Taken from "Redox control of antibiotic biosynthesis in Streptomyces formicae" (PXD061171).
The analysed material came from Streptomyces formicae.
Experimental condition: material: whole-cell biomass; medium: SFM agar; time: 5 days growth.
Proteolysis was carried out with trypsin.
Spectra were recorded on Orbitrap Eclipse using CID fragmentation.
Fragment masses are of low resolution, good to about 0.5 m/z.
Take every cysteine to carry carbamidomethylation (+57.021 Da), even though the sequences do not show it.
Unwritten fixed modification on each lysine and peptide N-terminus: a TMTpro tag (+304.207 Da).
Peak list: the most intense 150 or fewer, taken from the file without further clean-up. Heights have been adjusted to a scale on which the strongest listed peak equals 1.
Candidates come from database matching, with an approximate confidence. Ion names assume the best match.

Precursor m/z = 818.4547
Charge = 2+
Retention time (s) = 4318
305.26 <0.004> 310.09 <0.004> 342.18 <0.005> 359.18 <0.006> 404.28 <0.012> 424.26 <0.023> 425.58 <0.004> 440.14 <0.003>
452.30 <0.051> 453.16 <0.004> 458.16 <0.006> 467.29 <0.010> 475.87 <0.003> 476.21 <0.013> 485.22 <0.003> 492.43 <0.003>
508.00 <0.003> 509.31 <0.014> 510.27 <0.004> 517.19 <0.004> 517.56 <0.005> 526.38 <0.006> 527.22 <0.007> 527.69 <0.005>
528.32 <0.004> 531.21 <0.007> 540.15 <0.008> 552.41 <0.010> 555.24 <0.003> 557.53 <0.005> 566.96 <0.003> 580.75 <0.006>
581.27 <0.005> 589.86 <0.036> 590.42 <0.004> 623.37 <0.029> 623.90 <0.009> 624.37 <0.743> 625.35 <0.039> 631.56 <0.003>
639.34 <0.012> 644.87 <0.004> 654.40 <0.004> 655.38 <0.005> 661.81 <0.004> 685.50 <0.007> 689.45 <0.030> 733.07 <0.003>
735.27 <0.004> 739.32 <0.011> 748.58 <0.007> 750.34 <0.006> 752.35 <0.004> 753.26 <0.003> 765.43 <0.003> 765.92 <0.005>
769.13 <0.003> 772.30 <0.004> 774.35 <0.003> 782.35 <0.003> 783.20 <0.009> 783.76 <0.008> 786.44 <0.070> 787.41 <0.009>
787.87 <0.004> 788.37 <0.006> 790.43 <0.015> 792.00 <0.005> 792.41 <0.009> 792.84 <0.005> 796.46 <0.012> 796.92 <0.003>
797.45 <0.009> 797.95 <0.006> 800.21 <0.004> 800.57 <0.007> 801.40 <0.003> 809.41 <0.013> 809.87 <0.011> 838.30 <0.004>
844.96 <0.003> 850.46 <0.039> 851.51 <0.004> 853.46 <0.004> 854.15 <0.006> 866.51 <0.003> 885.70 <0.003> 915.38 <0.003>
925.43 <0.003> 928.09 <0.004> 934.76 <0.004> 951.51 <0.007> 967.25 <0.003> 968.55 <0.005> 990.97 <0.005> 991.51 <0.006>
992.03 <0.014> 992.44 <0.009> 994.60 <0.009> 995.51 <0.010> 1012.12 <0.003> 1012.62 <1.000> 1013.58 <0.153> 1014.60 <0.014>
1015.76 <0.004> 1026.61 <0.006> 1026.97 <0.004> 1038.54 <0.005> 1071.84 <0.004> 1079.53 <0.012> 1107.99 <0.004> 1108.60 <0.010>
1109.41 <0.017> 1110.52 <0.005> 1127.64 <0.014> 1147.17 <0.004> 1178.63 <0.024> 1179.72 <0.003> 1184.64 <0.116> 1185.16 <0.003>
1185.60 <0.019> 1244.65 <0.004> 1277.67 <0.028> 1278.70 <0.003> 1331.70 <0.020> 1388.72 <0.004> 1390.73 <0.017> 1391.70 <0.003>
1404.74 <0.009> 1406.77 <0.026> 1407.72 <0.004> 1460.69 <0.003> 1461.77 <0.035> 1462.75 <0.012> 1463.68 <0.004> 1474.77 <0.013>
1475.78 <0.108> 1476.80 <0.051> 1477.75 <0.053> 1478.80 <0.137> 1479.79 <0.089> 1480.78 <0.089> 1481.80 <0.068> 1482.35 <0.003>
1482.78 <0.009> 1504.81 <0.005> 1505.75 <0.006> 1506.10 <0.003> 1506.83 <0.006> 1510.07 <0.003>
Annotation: 786.44 y7; 1012.62 y9; 1184.64 y11; 452.30 b1; 624.37 b3; 850.46 b5; 1178.63 b8; 1277.67 b9; 1461.77 b11; 424.26 a1; 453.16 b1 M+1; 625.35 b3 M+1; 787.41 y7 M+1; 851.51 b5 M+1; 1013.58 y9 M+1; 1179.72 b8 M+1; 1278.70 b9 M+1; 1462.75 b11 M+1
Interpretation: FGDPETQVVLAR
Estimated confidence: firm, 99%
PTMs: only the fixed ones; Formula: C67[13C]7H119N17[15N]2O22; Calculated mass: 1634.8953 Da; Error: -0.3 ppm; Bond coverage: 6 of 11; Protein: Phosphoribosylamine--glycine ligase (purD, A0A291QBS9); Position in protein: 327-338; Observed mass: 1634.895 Da; Order not fixed by the main ion series: G2-D3, P4-E5, T6-V8, L10-A11